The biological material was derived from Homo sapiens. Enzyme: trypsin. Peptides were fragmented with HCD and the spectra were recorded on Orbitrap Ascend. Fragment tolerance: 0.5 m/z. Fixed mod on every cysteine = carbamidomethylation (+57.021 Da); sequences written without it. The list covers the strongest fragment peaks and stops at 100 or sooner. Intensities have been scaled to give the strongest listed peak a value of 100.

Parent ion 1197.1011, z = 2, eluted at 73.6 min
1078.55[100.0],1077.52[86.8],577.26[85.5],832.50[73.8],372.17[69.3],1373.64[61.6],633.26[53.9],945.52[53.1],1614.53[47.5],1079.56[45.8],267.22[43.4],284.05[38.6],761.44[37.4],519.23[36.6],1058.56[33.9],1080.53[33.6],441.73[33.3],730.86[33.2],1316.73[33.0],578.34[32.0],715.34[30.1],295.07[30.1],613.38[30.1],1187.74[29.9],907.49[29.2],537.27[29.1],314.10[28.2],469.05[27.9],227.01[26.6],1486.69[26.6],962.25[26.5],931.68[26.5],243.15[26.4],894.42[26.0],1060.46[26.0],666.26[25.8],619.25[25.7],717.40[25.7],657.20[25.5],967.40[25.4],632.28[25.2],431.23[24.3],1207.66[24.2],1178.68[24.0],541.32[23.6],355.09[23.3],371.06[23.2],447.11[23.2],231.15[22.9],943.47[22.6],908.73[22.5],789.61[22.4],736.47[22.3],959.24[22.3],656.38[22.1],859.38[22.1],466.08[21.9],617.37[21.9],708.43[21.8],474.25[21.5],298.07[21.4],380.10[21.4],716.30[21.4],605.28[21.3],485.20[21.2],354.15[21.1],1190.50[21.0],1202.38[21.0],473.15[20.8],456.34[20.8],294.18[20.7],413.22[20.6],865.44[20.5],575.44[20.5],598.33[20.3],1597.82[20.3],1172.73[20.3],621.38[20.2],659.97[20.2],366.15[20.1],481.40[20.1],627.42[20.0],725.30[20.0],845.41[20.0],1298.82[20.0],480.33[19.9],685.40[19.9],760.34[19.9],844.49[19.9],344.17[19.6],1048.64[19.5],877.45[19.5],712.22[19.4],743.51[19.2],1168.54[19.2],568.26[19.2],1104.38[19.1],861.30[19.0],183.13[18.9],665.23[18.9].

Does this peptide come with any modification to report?
Yes, modified as follows: a heavy SILAC label on K20.

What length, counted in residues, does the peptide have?
Peptide length = 20 residues.

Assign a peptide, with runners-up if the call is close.
FFLEEIQLGEELLAQGEYEK[+8.0142]
Certainty: 0.99

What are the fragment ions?
- y2, 284.05
- y3, 447.11
- y5, 633.26
- y6, 761.44
- y7, 832.50
- y8, 945.52
- y9, 1058.56
- y10, 1187.74
- y11, 1316.73
- y12, 1373.64
- y13, 1486.69
- y14, 1614.53
- b2, 295.07
- b4, 537.27
- b5, 666.26
- b7, 907.49
- b9, 1077.52
- y14-17, 1597.82
- b4-18, 519.23
- b9-17, 1060.46
- a2, 267.22
- a3, 380.10

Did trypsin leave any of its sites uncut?
No site was missed.

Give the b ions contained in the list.
b2, b4, b5, b7 and b9.